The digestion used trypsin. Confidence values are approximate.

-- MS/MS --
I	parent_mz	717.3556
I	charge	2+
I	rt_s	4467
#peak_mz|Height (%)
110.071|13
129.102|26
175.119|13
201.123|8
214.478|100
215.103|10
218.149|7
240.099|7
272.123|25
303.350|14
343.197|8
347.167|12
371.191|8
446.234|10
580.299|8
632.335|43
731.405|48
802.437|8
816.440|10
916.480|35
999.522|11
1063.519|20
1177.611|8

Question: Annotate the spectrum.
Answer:
175.119 y1
215.103 b2
272.123 b3
343.197 a4
347.167 y3
371.191 b4
446.234 y4
632.335 y6
731.405 y7
802.437 y8
916.480 y9
999.522 y10-CH4SO
1063.519 y10

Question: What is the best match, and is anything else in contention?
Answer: VDGVM(+15.99)NAVSVVGDR [confident, 99%]

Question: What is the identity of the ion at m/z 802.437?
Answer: The peak at m/z 802.437 is y8: the last 8 residues (AVSVVGDR), charge 1+.

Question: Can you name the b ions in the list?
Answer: b2, b3 and b4.